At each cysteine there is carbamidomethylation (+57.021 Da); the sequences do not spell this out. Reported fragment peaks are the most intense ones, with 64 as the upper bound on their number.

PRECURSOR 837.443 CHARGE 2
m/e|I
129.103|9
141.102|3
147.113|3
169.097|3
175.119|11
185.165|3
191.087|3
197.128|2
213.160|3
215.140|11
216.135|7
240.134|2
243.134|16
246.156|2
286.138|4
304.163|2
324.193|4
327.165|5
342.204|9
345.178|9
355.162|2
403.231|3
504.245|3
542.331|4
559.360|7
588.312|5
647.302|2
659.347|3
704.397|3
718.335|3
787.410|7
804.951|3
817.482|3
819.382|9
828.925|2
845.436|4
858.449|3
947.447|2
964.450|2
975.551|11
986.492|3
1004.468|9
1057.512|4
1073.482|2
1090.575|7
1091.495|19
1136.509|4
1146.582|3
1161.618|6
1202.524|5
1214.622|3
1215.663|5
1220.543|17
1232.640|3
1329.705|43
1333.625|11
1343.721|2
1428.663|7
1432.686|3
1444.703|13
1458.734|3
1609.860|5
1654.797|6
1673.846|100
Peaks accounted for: 175.12 y(1), 216.14 b(2), 240.13 internal-PAA, 304.16 y(2), 327.17 b(3)-H2O, 345.18 b(3), 355.16 internal-PAAD, 704.40 y(6), 817.48 y(7), 828.93 prec-NH3^2+, 975.55 y(9), 1057.51 b(11), 1090.58 y(10), 1161.62 y(11), 1232.64 y(12), 1329.71 y(13), 1458.73 y(14)
Top hit: SKEPAADGTLSVLTER (confidence 90%)
PTMs: none
Chemical formula: C70H120N20O27
Intensity explained: 26%
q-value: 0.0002
Stretches of unproven order: S1-K2, G8-T9, V12-T14

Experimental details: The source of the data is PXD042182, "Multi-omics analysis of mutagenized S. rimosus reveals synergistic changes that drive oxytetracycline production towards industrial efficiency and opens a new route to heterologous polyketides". The sample comes from Streptomyces rimosus subsp. rimosus. Sample details: material: cells. The sample was digested using trypsin. Analysis was carried out on Q Exactive HF. Where isotope peaks gave a fragment's charge, it was converted to its singly charged m/z.